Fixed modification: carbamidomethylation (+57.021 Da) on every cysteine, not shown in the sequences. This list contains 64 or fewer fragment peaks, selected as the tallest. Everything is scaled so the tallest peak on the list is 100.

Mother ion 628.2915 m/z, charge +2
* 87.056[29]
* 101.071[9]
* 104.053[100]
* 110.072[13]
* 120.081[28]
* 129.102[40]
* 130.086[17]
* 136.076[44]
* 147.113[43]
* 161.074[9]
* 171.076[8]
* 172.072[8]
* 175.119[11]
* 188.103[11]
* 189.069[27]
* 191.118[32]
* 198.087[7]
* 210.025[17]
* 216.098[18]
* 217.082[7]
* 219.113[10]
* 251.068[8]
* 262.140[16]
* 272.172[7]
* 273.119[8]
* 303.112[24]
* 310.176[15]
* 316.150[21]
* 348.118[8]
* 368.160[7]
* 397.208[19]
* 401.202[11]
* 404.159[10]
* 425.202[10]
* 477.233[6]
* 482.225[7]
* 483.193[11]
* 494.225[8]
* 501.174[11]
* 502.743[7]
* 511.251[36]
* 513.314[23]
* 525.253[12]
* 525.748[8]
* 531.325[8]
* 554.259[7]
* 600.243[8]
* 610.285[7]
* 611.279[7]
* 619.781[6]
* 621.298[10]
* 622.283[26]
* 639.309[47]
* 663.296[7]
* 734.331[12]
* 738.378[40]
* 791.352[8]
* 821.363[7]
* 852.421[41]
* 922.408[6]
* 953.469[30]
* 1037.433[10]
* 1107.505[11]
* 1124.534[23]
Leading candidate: MGNTNVQNSYK
Certainty: 99%
Molecular formula: C51H82N16O19S | Calculated monoisotopic mass: 1254.5663 Da | Error: +1.7 ppm | Backbone bonds with an ion: 10 of 10 | Protein's organism: Porites lobata | Residues whose order the peaks leave open: none
Annotation: y1 at 147.113 | y2 at 310.176 | y3 at 397.208 | y4 at 511.251 | y5 at 639.309 | y6 at 738.378 | y7 at 852.421 | y8 at 953.469 | y8++ at 477.233 | y10 at 1124.534 | b2 at 189.069 | b3 at 303.112 | b4 at 404.159 | y1-H2O at 129.102 | y1-NH3 at 130.086 | y4-NH3 at 494.225 | y5-H2O at 621.298 | y5-NH3 at 622.283 | y9-H2O++ at 525.253 | y9-NH3++ at 525.748 | y10-NH3 at 1107.505 | y10-NH3++ at 554.259 | b5-NH3 at 501.174 | b6-NH3 at 600.243 | a2 at 161.074 | prec-NH3++ at 619.781 | internal GN at 172.072 | internal NT-CO at 188.103 | internal NT-H2O at 198.087 | internal NT at 216.098 | internal GNT at 273.119 | imm(N) at 87.056 | imm(Q) at 101.071 | imm(M) at 104.053 | imm(Y) at 136.076

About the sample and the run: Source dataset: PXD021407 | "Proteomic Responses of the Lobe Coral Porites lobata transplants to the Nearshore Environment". Organism(s): Porites lobata. Sample details: material: coral fragment; extract: host S9 post-mitochondrial protein fraction, tryptic digest. Protease for the digest: trypsin. The measurements used Q Exactive as the mass spectrometer and HCD for fragmentation.